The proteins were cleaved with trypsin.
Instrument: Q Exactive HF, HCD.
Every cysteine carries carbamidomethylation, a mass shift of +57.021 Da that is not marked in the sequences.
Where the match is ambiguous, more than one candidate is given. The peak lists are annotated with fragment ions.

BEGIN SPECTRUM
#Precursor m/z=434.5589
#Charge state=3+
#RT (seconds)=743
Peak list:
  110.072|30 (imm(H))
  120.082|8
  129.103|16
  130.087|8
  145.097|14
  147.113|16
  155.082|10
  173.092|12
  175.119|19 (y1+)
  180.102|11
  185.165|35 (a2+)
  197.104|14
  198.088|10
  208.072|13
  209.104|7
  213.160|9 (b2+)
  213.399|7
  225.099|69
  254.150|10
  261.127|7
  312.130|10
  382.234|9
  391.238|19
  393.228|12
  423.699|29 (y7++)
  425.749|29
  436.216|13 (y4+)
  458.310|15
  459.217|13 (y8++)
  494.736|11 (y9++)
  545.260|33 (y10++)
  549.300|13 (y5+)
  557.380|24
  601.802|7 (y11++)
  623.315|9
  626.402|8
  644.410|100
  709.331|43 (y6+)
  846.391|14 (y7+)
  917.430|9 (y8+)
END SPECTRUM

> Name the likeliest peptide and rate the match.
VLTAAHCISSSR (very high, 99%)

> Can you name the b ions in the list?
b2.

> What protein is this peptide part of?
pancreatic elastase II (ela2l, Q7SZ51), residues 68 to 79.

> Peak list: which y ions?
y1, y4, y5, y6, y7, y8, y9, y10 and y11.